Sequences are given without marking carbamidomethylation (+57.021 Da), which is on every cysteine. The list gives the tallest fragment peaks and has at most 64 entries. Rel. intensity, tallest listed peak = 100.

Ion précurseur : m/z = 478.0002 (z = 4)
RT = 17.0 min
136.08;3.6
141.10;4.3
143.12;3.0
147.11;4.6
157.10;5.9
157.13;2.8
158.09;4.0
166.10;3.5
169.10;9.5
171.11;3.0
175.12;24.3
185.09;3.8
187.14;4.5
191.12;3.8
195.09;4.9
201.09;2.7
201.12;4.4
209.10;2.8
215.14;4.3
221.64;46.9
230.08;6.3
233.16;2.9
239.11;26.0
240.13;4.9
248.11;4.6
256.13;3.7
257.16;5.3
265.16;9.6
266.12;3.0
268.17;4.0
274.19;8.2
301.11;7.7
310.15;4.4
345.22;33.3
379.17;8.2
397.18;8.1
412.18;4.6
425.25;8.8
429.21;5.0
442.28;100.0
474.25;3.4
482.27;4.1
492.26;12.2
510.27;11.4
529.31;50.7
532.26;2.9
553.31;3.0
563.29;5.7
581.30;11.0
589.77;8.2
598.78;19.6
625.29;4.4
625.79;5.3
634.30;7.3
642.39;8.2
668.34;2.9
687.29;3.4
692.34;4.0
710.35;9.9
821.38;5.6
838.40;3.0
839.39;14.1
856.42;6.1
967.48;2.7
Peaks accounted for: 442.28 [y4+], 529.31 [y5+], 221.64 [y4++], 345.22 [y3+], 239.11 [b2+], 175.12 [y1+], 598.78 [b11++], 839.39 [b8+], 492.26 [b5-H2O+], 510.27 [b5+], 581.30 [b6+], 710.35 [b7+], 265.16 [y5++], 169.10 [int. PA], 425.25 [y4-NH3+], 274.19 [y2+], 642.39 [y6+], 589.77 [b11-H2O++], 379.17 [b4-H2O+], 397.18 [b4+], 301.11 [int. NDA], 634.30 [b12++], 230.08 [int. ND], 157.10 [int. SP-CO], 563.29 [b6-H2O+], 821.38 [b8-H2O+], 625.79 [b12-NH3++], 257.16 [y2-NH3+], 429.21 [int. KNDA], 625.29 [b12-H2O++], 310.15 [b3+], 201.12 [int. SL], 141.10 [int. PA-CO], 482.27 [a5+], 692.34 [b7-H2O+], 268.17 [int. PAV], 158.09 [y1-NH3+], 185.09 [int. SP], 256.13 [int. SPA], 171.11 [int. AV], 553.31 [a6+], 143.12 [int. AV-CO], 532.26 [b10-H2O++], 967.48 [b9+], 201.09 [int. AE]
Proposed sequence: HTASLAEEKNDALSPAVR (confidence 99%)
Mods: none
Monoisotopic mass: 1907.9701 Da
Mass error: +0.8 ppm
Matched intensity: 88%
Measured neutral mass: 1907.972 Da

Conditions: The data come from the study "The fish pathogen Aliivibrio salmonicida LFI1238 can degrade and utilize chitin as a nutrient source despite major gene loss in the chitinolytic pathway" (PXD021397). Source organism: Aliivibrio salmonicida LFI1238. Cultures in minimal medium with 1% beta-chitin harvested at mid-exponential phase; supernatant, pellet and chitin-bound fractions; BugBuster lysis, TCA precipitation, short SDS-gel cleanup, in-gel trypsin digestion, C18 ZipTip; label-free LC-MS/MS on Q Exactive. The sample: strain: LFI1238; medium: minimal medium with 1% beta-chitin as sole carbon source; time: mid-exponential phase. Protease used: trypsin. Spectra were recorded on Q Exactive using HCD fragmentation.